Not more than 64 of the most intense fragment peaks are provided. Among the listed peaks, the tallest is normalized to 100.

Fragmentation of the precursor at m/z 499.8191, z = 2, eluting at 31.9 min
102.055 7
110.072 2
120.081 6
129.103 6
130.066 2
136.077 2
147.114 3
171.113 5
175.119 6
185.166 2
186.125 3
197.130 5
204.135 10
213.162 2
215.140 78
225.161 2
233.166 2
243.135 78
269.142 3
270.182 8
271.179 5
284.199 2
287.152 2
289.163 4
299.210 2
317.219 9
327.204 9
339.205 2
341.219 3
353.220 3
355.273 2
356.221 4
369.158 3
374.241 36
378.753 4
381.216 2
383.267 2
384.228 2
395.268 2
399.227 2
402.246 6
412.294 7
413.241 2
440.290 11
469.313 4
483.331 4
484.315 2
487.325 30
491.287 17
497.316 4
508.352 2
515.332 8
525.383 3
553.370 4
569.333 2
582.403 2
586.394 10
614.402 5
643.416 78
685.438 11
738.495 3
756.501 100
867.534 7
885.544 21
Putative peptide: LEIGVIGLGK
Conf.: near certain, 99%
Close rivals: none close
Mods: none
Elemental formula: C46H83N11O13
Calculated monoisotopic mass: 997.6172 Da
Precursor mass error: +6.5 ppm
Cleavages seen: 9 of 9
From protein: Potassium uptake protein TrkA, putative (DVU_0412, Q72F06)
Protein positions: 6-15
Taxon: Nitratidesulfovibrio vulgaris
Fragment annotation: 147.114: y1; 204.135: y2; 317.219: y3; 374.241: y4; 487.325: y5; 586.394: y6; 643.416: y7; 756.501: y8; 378.753: y8^2+; 885.544: y9; 243.135: b2; 356.221: b3; 413.241: b4; 129.103: y1-H2O; 186.125: y2-H2O; 299.210: y3-H2O; 867.534: y9-H2O; 215.140: a2; 171.113: int(IG); 185.166: int(VI-CO); 213.162: int(VI); 270.182: int(IGV); 284.199: int(IGL); 327.204: int(GVIG); 341.219: int(IGLG); 383.267: int(IGVI); 399.227: int(EIGV); 102.055: imm E

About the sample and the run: The study's record names Nitratidesulfovibrio vulgaris str. Hildenborough and Methanococcus maripaludis S2. The sample: material: whole cells; medium: CCMA medium, anaerobic, 37 °C; time: stationary phase. Protease for the digest: trypsin. The instrument in this experiment was Orbitrap Exploris 480; ions were fragmented by HCD.